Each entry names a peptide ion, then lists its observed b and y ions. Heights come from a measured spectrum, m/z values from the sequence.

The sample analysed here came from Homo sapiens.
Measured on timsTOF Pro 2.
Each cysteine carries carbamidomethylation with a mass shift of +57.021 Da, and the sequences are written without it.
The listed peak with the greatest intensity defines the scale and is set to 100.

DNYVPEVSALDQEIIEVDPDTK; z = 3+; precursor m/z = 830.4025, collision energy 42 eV
> [147.113, 30%] y1+
> [230.077, 100%] b2+
> [248.160, 13%] y2+
> [363.187, 6%] y3+
> [393.140, 13%] b3+
> [460.240, 21%] y4+
> [575.267, 6%] y5+
> [674.336, 8%] y6+
> [793.401, 1%] y14++
> [803.378, 22%] y7+
> [916.462, 6%] y8+
> [1029.546, 6%] y9+
> [1158.589, 7%] y10+
> [1286.647, 1%] y11+
> [1331.611, 9%] b12+
> [1514.758, 5%] y13+
> [1585.796, 3%] y14+

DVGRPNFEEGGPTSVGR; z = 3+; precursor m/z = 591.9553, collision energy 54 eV
> [175.119, 22%] y1+
> [215.103, 36%] b2+
> [232.140, 30%] y2+
> [260.148, 34%] y5++
> [272.124, 9%] b3+
> [308.674, 9%] y6++
> [331.209, 25%] y3+
> [418.241, 52%] y4+
> [428.225, 65%] b4+
> [519.289, 81%] y5+
> [525.278, 30%] b5+
> [579.762, 22%] b11++
> [616.341, 85%] y6+
> [628.289, 8%] b12++
> [639.321, 40%] b6+
> [673.363, 27%] y7+
> [673.820, 29%] y13++
> [722.329, 21%] b14++
> [730.384, 100%] y8+
> [771.863, 30%] b15++
> [780.382, 39%] y15++
> [786.389, 31%] b7+
> [859.427, 41%] y9+
> [915.432, 57%] b8+
> [988.469, 15%] y10+
> [1044.474, 14%] b9+
> [1101.496, 8%] b10+
> [1135.538, 22%] y11+
> [1158.517, 26%] b11+
> [1249.581, 4%] y12+
> [1346.634, 15%] y13+

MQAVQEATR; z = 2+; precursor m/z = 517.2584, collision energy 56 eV
> [175.119, 16%] y1+
> [260.106, 10%] b2+
> [276.167, 9%] y2+
> [331.143, 16%] b3+
> [347.204, 17%] y3+
> [430.212, 11%] b4+
> [476.246, 32%] y4+
> [604.305, 57%] y5+
> [703.373, 40%] y6+
> [774.410, 100%] y7+
> [902.469, 8%] y8+

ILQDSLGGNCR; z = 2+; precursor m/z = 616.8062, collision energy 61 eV
> [175.119, 32%] y1+
> [335.150, 22%] y2+
> [449.193, 26%] y3+
> [506.214, 31%] y4+
> [563.235, 100%] y5+
> [676.320, 63%] y6+
> [763.352, 62%] y7+
> [878.378, 37%] y8+
> [1006.437, 39%] y9+
> [1119.521, 17%] y10+

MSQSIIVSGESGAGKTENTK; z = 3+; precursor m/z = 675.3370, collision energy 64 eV
> [219.080, 53%] b2+
> [248.160, 63%] y2+
> [347.138, 100%] b3+
> [362.203, 79%] y3+
> [434.170, 27%] b4+
> [453.238, 57%] y9++
> [491.246, 59%] y4+
> [496.754, 48%] y10++
> [589.786, 67%] y12++
> [592.294, 67%] y5+
> [633.302, 21%] y13++
> [660.339, 10%] b6+
> [682.836, 75%] y14++
> [720.389, 25%] y6+
> [759.407, 29%] b7+
> [777.410, 40%] y7+
> [839.436, 53%] y17++
> [848.447, 36%] y8+
> [905.469, 82%] y9+
> [992.501, 57%] y10+
> [1121.543, 39%] y11+
> [1178.565, 54%] y12+
> [1247.594, 51%] b13+
> [1265.597, 19%] y13+
> [1364.665, 40%] y14+
> [1477.749, 16%] y15+

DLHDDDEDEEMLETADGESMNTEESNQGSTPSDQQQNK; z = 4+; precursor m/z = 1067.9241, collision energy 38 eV
> [147.113, 100%] y1+
> [229.118, 6%] b2+
> [261.156, 49%] y2+
> [366.177, 55%] b3+
> [389.214, 35%] y3+
> [472.725, 52%] y8++
> [478.167, 38%] b8++
> [481.204, 45%] b4+
> [517.273, 41%] y4+
> [523.249, 41%] y9++
> [542.689, 62%] b9++
> [566.765, 44%] y10++
> [596.231, 29%] b5+
> [607.210, 41%] b10++
> [645.331, 21%] y5+
> [659.305, 45%] y12++
> [711.258, 42%] b6+
> [729.272, 32%] b12++
> [760.358, 24%] y6+
> [793.794, 20%] b13++
> [840.301, 17%] b7+
> [847.390, 29%] y7+
> [879.836, 31%] b15++
> [937.349, 32%] b16++
> [944.443, 45%] y8+
> [955.328, 42%] b8+
> [1045.491, 26%] y9+
> [1084.370, 35%] b9+
> [1132.523, 41%] y10+
> [1189.544, 25%] y11+
> [1196.439, 29%] b21++
> [1213.413, 44%] b10+
> [1246.963, 28%] b22++
> [1317.603, 54%] y12+
> [1344.453, 45%] b11+
> [1431.646, 28%] y13+
> [1457.537, 27%] b12+
> [1476.543, 14%] b26++
> [1518.678, 28%] y14+
> [1586.580, 22%] b13+
> [1647.720, 5%] y15+
> [1687.628, 28%] b14+
> [1758.665, 5%] b15+
> [1776.763, 6%] y16+
> [1779.716, 14%] y32++
> [1877.811, 28%] y17+
> [1991.854, 5%] y18+